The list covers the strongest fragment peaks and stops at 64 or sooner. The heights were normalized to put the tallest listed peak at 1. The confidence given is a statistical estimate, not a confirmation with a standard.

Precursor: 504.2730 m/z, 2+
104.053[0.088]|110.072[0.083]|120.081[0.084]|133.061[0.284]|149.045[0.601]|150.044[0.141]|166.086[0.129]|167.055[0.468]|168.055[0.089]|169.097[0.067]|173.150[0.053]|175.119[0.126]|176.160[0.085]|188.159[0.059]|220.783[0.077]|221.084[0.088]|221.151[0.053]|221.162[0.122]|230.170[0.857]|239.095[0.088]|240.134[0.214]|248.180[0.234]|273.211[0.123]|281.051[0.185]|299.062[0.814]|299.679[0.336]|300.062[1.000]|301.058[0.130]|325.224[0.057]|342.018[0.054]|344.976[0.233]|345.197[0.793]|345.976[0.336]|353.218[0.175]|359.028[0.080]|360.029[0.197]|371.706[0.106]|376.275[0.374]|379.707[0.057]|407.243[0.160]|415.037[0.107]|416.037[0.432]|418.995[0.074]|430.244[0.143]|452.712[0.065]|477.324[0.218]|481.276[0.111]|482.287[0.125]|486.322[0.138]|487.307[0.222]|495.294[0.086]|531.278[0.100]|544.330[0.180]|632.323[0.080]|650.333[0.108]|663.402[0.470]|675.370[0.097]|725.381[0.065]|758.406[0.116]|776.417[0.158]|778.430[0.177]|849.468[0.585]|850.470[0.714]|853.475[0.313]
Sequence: [+229.1629]-VSQMTVN
Estimated probability: 0.50
Other contenders: none found
Interpreted peaks: 133.06 is y1; 544.33 is b3; 675.37 is b4; 776.42 is b5; 758.41 is b5-H2O; 104.05 is Imm-M; 230.17 is tag ion

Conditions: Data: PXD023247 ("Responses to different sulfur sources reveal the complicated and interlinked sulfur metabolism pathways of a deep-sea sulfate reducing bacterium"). The sample was prepared from Oceanidesulfovibrio marinus. Enzymatic digestion was performed using trypsin. Measured on Q Exactive Plus (HCD).